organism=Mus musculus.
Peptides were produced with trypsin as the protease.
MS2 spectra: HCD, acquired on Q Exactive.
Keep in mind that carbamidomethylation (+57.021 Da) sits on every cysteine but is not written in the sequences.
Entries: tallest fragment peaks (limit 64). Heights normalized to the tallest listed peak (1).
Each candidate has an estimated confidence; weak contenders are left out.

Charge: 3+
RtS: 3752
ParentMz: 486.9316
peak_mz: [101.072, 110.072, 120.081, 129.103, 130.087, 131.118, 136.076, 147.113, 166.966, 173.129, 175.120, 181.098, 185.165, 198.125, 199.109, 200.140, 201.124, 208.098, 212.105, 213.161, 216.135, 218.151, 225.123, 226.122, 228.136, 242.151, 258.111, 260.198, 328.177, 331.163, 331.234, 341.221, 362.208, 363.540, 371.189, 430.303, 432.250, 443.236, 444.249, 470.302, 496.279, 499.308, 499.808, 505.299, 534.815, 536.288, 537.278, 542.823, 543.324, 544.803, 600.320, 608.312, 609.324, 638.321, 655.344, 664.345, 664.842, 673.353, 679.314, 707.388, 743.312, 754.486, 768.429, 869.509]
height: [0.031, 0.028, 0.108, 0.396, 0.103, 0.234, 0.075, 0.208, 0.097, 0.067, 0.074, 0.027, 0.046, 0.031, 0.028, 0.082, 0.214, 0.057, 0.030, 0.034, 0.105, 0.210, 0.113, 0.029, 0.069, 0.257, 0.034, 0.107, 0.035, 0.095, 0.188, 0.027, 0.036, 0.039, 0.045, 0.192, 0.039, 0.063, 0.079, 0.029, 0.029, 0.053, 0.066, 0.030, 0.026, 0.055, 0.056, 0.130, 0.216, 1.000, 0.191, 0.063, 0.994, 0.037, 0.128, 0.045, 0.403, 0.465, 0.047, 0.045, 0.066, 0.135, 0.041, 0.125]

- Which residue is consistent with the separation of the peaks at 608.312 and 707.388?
  The gap comes to 99.076. The residue that fits is valine (V), residue mass 99.068.

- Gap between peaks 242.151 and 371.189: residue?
  That is a gap of 129.038, so it matches glutamate (E) (residue mass 129.043).

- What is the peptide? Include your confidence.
  LQEPQRVASFQR, firm

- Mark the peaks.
  175.120 (y1), 537.278 (y4), 608.312 (y5), 707.388 (y6), 432.250 (y7^2+), 496.279 (y8^2+), 544.803 (y9^2+), 363.540 (y9^3+), 609.324 (y10^2+), 673.353 (y11^2+), 242.151 (b2), 371.189 (b3), 536.288 (y9-NH3^2+), 600.320 (y10-H2O^2+), 664.345 (y11-H2O^2+), 664.842 (y11-NH3^2+), 225.123 (b2-NH3), 258.111 (int. QE), 101.072 (imm(Q)), 120.081 (imm(F))